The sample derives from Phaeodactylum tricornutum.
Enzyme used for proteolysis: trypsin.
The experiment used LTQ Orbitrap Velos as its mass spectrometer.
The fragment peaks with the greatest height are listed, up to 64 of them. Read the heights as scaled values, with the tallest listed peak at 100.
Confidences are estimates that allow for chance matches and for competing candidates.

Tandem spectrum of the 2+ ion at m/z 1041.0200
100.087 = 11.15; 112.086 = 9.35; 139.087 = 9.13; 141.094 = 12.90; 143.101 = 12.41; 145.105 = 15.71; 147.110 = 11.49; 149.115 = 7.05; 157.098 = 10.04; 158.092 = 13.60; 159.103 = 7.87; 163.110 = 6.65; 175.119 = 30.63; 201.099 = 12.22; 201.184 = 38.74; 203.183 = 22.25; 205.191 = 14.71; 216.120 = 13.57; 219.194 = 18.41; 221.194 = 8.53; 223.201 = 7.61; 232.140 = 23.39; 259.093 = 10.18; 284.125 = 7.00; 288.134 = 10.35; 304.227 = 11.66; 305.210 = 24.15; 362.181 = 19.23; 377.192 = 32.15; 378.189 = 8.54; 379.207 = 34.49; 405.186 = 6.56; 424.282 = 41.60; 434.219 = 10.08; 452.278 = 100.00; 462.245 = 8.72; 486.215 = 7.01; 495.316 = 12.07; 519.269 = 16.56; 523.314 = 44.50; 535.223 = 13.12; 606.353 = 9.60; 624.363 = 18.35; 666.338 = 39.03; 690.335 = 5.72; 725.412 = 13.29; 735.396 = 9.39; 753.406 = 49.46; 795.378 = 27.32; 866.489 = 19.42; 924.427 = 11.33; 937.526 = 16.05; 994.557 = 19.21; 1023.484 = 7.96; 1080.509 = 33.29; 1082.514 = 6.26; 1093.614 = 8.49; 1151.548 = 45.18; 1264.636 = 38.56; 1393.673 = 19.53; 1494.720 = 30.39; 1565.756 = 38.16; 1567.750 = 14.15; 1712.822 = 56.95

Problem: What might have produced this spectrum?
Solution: {"(+304.21)-FATEIAGVEEFGM(+15.99)FGR": 0.99}

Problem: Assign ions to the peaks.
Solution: 112.09 imm(R-17); 158.09 y1-17; 175.12 y1; 232.14 y2; 305.21 cleaved tag; 362.18 y3-17; 379.21 y3; 424.28 a1; 452.28 b1; 462.25 y4-64; 495.32 a2; 519.27 y5-64; 523.31 b2; 606.35 b3-18; 624.36 b3; 666.34 y6-64; 725.41 a4; 735.40 b4-18; 753.41 b4; 795.38 y7-64; 866.49 b5; 937.53 b6; 1023.48 y9-64; 1080.51 y10-64; 1093.61 b8; 1151.55 y11-64; 1393.67 y13-64; 1494.72 y14-64; 1565.76 y15-64

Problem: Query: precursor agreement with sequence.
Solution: Calculation gives m/z 1041.0194, hence an error of +0.6 ppm.